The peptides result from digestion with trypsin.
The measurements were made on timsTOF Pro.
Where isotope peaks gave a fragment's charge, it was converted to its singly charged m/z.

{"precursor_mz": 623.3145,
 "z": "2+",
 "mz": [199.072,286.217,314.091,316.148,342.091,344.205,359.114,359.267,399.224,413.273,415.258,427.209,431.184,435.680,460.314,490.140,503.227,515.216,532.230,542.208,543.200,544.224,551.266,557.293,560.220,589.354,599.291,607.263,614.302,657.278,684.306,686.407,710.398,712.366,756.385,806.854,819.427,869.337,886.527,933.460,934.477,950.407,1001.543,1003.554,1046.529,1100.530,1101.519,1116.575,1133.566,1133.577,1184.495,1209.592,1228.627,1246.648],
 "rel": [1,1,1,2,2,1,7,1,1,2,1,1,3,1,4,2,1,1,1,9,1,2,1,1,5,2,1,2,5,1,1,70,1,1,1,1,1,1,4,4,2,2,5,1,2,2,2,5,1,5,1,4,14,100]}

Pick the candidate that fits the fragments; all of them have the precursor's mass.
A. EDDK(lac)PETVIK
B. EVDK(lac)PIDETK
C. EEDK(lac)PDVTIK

(A)
b and y ions that find a matching peak: 9 for A, 1 for B and 2 for C.

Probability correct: 0.90
Peak identities:
686.407,y6
542.208,b4-H2O
614.302,precursor-H2O 2+
560.220,b4
1116.575,y9
1001.543,y8
886.527,y7
460.314,y4
342.091,b3-H2O
589.354,y5
869.337,b7-H2O
543.200,b4-NH3
435.680,b7-NH3 2+
359.267,y3
657.278,b5